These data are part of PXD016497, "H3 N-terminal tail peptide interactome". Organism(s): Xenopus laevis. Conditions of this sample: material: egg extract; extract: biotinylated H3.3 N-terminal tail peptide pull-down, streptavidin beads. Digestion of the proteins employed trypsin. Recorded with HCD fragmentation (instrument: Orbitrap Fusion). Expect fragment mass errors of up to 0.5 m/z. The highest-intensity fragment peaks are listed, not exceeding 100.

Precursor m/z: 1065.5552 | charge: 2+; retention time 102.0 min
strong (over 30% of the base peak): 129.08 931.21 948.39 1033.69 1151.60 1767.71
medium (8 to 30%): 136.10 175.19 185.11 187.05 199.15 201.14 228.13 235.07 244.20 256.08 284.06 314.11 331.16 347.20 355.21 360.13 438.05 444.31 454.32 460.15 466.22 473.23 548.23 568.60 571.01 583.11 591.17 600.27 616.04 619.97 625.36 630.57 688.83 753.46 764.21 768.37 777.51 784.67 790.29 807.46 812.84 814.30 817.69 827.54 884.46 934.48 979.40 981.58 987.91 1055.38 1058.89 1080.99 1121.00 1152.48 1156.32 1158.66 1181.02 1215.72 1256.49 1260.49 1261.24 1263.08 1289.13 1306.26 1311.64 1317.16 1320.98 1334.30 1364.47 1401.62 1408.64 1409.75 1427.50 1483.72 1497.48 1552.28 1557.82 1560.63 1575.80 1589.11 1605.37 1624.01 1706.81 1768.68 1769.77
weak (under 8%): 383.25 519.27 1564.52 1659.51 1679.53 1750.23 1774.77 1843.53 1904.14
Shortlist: {"SFKPDFGAEGIYGGFLLGVR": "99%"}
Monoisotopic mass: 2129.0946 Da
Measured neutral mass: 2129.096 Da
Explained peaks: y18++ (948.39), y17 (1767.71), y11 (1151.60), y9 (981.58), y17++ (884.46), y14 or b14-H2O (1408.64), b9 (979.40), y11 13C (1152.48), y1 (175.19), b2 (235.07), y17 13C (1768.68), y4 (444.31), Imm-Y (136.10), b4 (460.15), y2-H2O (256.08), y3-NH3 (314.11), y3 (331.16)